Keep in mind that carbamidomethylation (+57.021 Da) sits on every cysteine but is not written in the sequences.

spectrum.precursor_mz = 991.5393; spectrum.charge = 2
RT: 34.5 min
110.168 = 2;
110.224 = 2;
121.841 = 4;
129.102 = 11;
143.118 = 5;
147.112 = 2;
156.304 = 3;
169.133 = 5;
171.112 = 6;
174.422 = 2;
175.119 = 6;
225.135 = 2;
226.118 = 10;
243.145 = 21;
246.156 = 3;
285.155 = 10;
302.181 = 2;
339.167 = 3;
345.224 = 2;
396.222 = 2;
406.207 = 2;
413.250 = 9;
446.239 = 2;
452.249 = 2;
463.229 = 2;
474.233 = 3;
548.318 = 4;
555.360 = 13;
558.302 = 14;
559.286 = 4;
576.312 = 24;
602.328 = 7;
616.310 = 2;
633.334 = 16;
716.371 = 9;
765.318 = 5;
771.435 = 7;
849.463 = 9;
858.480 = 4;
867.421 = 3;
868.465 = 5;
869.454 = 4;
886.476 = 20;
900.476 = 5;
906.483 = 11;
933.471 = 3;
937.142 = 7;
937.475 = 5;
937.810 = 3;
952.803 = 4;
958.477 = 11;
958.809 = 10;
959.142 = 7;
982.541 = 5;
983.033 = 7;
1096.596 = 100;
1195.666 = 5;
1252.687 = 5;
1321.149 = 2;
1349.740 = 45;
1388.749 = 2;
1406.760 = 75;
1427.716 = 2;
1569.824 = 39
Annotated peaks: 143.12 [a2], 171.11 [b2], 175.12 [y1], 243.15 [NK internal], 246.16 [y2], 285.16 [b3], 345.22 [y3], 396.22 [b4-NH3], 406.21 [NKY internal], 413.25 [b4], 446.24 [KYGP internal], 463.23 [NKYG internal], 548.32 [a5], 555.36 [y5], 558.30 [b5-H2O], 559.29 [b5-NH3], 576.31 [b5], 616.31 [b6-NH3], 633.33 [b6], 771.44 [y7], 849.46 [y16 2+], 858.48 [a9], 868.47 [b9-H2O], 869.45 [b9-NH3], 886.48 [b9], 900.48 [y8], 906.48 [y17 2+], 982.54 [p-H2O 2+], 983.03 [p-NH3 2+], 1096.60 [y10], 1195.67 [y11], 1252.69 [y12], 1349.74 [y13], 1388.75 [y14-H2O], 1406.76 [y14], 1427.72 [b14], 1569.82 [y15]
Sequence: AVNKYGPGVPVESEPIVAR [secure, 99%]
PTMs: none | Chemical formula: C89H144N24O27 | Monoisotopic mass: 1981.0633 Da | Explained intensity: 79% | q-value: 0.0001 | From protein: Titin (TTN, Q8WZ42) | Residues: 30143-30161 | Order not fixed by the main ion series: A1-V2, P10-V11, S13-E14, P15-I16

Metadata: The sample was prepared from Homo sapiens. Experimental condition: material: right atrium biopsy; clinical group: mitral valve regurgitation; fraction: 9. For digestion, trypsin was used. Which instrument and fragmentation? Q Exactive and HCD.